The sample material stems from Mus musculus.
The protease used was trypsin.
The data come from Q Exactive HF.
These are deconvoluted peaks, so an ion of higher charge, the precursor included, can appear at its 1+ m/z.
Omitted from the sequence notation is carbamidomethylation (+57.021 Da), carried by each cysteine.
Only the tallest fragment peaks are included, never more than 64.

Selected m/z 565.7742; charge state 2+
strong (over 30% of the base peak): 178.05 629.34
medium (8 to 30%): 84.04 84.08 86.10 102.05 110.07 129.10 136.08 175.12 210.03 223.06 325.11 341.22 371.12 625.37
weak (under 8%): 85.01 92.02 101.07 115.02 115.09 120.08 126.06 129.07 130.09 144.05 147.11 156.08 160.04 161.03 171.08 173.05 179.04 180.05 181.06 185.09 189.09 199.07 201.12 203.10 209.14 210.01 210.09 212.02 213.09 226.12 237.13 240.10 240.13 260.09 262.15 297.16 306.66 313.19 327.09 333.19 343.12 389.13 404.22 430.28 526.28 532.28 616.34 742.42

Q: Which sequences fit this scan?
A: ESGDIPQAASR, 99%

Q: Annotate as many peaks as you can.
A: 175.12 -> y1; 262.15 -> y2; 333.19 -> y3; 404.22 -> y4; 532.28 -> y5; 629.34 -> y6; 742.42 -> y7; 389.13 -> b4; 306.66 -> y6-NH3 2+; 199.07 -> b2-H2O; 371.12 -> b4-H2O; 102.05 -> a1; 189.09 -> a2; 260.09 -> SGD internal; 297.16 -> PQA internal; 84.04 -> immonium E-H2O; 86.10 -> immonium L/I; 101.07 -> immonium Q

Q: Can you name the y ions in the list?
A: y1, y2, y3, y4, y5, y6 and y7.

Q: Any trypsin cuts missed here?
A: Zero.